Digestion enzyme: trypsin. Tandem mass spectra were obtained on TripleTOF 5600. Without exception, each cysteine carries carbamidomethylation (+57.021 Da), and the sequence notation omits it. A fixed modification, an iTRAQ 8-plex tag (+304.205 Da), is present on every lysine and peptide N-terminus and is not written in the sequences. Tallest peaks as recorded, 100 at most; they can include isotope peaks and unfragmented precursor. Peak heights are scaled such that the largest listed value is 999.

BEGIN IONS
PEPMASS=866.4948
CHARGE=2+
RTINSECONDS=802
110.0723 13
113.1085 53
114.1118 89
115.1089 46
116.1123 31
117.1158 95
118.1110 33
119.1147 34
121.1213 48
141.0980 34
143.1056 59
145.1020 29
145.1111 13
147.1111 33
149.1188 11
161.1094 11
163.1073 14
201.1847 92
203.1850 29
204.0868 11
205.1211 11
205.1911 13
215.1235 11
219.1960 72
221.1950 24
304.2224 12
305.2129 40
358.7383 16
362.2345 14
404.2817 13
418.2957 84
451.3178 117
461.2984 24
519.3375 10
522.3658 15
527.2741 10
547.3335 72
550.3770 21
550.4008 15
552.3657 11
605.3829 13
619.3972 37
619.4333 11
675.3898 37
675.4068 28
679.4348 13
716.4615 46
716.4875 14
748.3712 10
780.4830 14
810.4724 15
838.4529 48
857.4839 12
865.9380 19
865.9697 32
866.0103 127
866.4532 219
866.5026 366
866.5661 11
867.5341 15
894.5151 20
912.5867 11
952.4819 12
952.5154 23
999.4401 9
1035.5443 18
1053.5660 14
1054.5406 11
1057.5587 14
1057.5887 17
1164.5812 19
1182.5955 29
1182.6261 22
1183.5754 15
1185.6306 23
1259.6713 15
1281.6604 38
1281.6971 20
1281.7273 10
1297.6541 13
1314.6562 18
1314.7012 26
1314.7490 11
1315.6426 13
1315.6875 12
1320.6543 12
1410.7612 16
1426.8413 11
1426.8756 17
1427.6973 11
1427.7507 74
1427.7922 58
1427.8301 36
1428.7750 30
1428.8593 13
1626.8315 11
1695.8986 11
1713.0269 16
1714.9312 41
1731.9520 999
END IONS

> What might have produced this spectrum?
IEQYNTEVK
Probability correct: 99%

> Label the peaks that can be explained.
m/z 113.1085: tag reporter
m/z 114.1118: tag reporter
m/z 115.1089: tag reporter
m/z 116.1123: tag reporter
m/z 117.1158: tag reporter
m/z 118.1110: tag reporter
m/z 119.1147: tag reporter
m/z 121.1213: tag reporter
m/z 305.2129: cleaved tag
m/z 418.2957: b1
m/z 451.3178: y1
m/z 519.3375: a2
m/z 547.3335: b2
m/z 550.3770: y2
m/z 675.3898: b3
m/z 679.4348: y3
m/z 780.4830: y4
m/z 838.4529: b4
m/z 857.4839: precursor-H2O++
m/z 894.5151: y5
m/z 952.5154: b5
m/z 1035.5443: b6-H2O
m/z 1053.5660: b6
m/z 1057.5887: y6
m/z 1164.5812: b7-H2O
m/z 1182.5955: b7
m/z 1185.6306: y7
m/z 1281.6604: b8
m/z 1297.6541: y8-NH3
m/z 1314.7012: y8

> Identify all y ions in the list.
y1, y2, y3, y4, y5, y6, y7 and y8.

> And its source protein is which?
ATP synthase subunit alpha, chloroplastic (atpA, A0A191UJ70), residues 17 to 25 (not unique: other genes encoding it, 3).

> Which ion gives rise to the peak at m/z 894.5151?
That's y5 at m/z 894.5151, in other words the last 5 residues (NTEVK), charge 1+.